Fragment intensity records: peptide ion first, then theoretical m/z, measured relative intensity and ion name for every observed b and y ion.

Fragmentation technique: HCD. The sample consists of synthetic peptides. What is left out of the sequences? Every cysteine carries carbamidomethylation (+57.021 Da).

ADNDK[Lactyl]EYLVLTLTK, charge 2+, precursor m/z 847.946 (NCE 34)
(147.11,89) "y1"
(187.07,34) "b2"
(248.16,78) "y2"
(361.24,33) "y3"
(416.14,50) "b4"
(462.29,55) "y4"
(575.38,63) "y5"
(616.26,21) "b5"
(674.44,44) "y6"
(787.53,47) "y7"
(950.59,100) "y8"
(1079.63,81) "y9"
(1279.75,26) "y10"

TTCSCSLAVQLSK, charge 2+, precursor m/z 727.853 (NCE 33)
(147.11,40) "y1"
(203.10,50) "b2"
(234.14,73) "y2"
(347.23,64) "y3"
(363.13,8) "b3"
(450.17,9) "b4"
(475.29,80) "y4"
(503.27,6) "y9++"
(574.36,65) "y5"
(610.20,2) "b5"
(626.80,8) "y11++"
(645.39,92) "y6"
(758.48,48) "y7"
(810.31,2) "b7"
(845.51,90) "y8"
(1005.54,79) "y9"
(1092.57,100) "y10"
(1252.60,56) "y11"

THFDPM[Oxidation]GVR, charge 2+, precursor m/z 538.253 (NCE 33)
(175.12,22) "y1"
(239.11,100) "b2"
(274.19,1) "y2"
(288.15,1) "y5++"
(331.21,2) "y3"
(345.67,2) "y6++"
(386.18,15) "b3"
(419.20,1) "y7++"
(451.20,1) "b8++"
(487.73,22) "y8++"
(501.21,14) "b4"
(575.30,76) "y5"
(598.26,1) "b5"
(690.32,16) "y6"
(745.30,1) "b6"
(802.32,1) "b7"
(837.39,50) "y7"

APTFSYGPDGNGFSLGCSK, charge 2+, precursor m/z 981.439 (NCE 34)
(147.11,19) "y1"
(169.10,31) "b2"
(234.14,13) "y2"
(270.14,31) "b3"
(394.18,19) "y3"
(417.21,10) "b4"
(451.20,41) "y4"
(504.25,11) "b5"
(564.28,26) "y5"
(651.31,49) "y6"
(798.38,11) "y7"
(855.40,24) "y8"
(1026.47,36) "y10"
(1238.55,64) "y12"
(1295.57,100) "y13"
(1458.63,23) "y14"
(1545.66,24) "y15"

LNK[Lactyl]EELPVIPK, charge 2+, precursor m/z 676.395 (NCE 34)
(147.11,17) "y1"
(228.13,13) "b2"
(244.17,100) "y2"
(357.25,14) "y3"
(428.25,21) "b3"
(553.37,27) "y5"
(557.29,4) "b4"
(562.83,3) "y9++"
(666.45,9) "y6"
(686.34,8) "b5"
(795.50,15) "y7"
(799.42,6) "b6"
(924.54,20) "y8"
(995.54,5) "b8"
(1124.66,13) "y9"
(1238.70,2) "y10"

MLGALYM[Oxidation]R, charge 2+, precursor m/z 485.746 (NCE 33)
(175.12,48) "y1"
(245.13,25) "b2"
(302.15,21) "b3"
(322.15,3) "y2"
(373.19,3) "b4"
(485.22,15) "y3"
(598.30,21) "y4"
(669.34,9) "y5"
(726.36,100) "y6"
(839.44,17) "y7"

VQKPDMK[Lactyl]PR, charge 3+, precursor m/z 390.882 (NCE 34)
(136.59,2) "y2++"
(175.12,18) "y1"
(228.13,3) "b2"
(236.65,1) "y3++"
(272.17,26) "y2"
(356.23,1) "b3"
(408.21,13) "y6++"
(472.26,3) "y7++"
(472.29,10) "y3"
(568.31,1) "b5"
(603.33,49) "y4"
(699.35,1) "b6"
(718.36,24) "y5"
(815.41,100) "y6"
(943.50,1) "y7"

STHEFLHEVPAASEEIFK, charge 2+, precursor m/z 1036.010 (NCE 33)
(147.11,78) "y1"
(294.18,95) "y2"
(326.15,32) "b3"
(407.27,31) "y3"
(455.19,88) "b4"
(602.26,59) "b5"
(715.34,53) "b6"
(981.44,98) "b8"
(991.51,75) "y9"
(992.49,100) "y17++"
(1080.51,88) "b9"
(1356.68,49) "y12"

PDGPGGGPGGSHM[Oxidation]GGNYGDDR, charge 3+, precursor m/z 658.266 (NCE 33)
(175.12,43) "y1"
(213.09,54) "b2"
(270.11,39) "b3"
(290.15,100) "y2"
(424.18,3) "b5"
(462.19,12) "y4"
(481.20,4) "b6"
(487.21,19) "b12++"
(500.69,4) "y9++"
(538.23,4) "b7"
(560.73,8) "b13++"
(569.22,15) "y10++"
(625.26,10) "y5"
(641.25,6) "y12++"
(669.76,3) "y13++"
(718.29,22) "y14++"
(739.30,10) "y6"
(746.80,21) "y15++"
(775.31,18) "y16++"
(796.32,15) "y7"
(803.82,34) "y17++"
(836.35,12) "b11"
(842.33,5) "b19++"
(852.34,23) "y18++"
(853.34,72) "y8"
(880.86,43) "y19++"
(938.37,29) "y20++"
(973.41,5) "b12"
(1000.38,21) "y9"
(1137.44,7) "y10"
(1338.51,3) "y13"

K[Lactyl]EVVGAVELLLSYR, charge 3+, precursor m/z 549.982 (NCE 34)
(175.12,40) "y1"
(213.11,4) "y3++"
(338.18,100) "y2"
(538.30,33) "y4"
(560.82,9) "y10++"
(651.38,14) "y5"
(737.41,38) "b13++"
(764.47,21) "y6"
(893.51,22) "y7"
(992.58,13) "y8"

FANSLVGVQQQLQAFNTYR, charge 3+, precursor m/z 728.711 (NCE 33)
(175.12,19) "y1"
(219.11,17) "b2"
(220.12,2) "y3++"
(333.16,11) "b3"
(338.18,9) "y2"
(420.19,10) "b4"
(439.23,12) "y3"
(533.27,10) "b5"
(553.27,27) "y4"
(632.34,8) "b6"
(689.36,8) "b7"
(700.34,47) "y5"
(771.38,73) "y6"
(788.43,6) "b8"
(899.44,100) "y7"
(916.49,4) "b9"
(926.49,5) "y16++"
(1012.52,61) "y8"
(1044.55,2) "b10"
(1140.58,32) "y9"
(1172.61,3) "b11"
(1268.64,14) "y10"
(1396.70,5) "y11"
(1552.79,2) "y13"

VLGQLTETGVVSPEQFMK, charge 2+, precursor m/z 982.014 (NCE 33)
(147.11,16) "y1"
(213.16,59) "b2"
(270.18,9) "b3"
(278.15,11) "y2"
(398.24,29) "b4"
(425.22,14) "y3"
(511.32,8) "b5"
(553.28,16) "y4"
(682.32,6) "y5"
(779.38,100) "y6"
(842.46,3) "b8"
(866.41,87) "y7"
(899.48,5) "b9"
(965.48,49) "y8"
(998.55,3) "b10"
(1064.54,14) "y9"
(1121.57,53) "y10"
(1222.61,44) "y11"
(1351.66,26) "y12"
(1452.70,48) "y13"
(1565.79,21) "y14"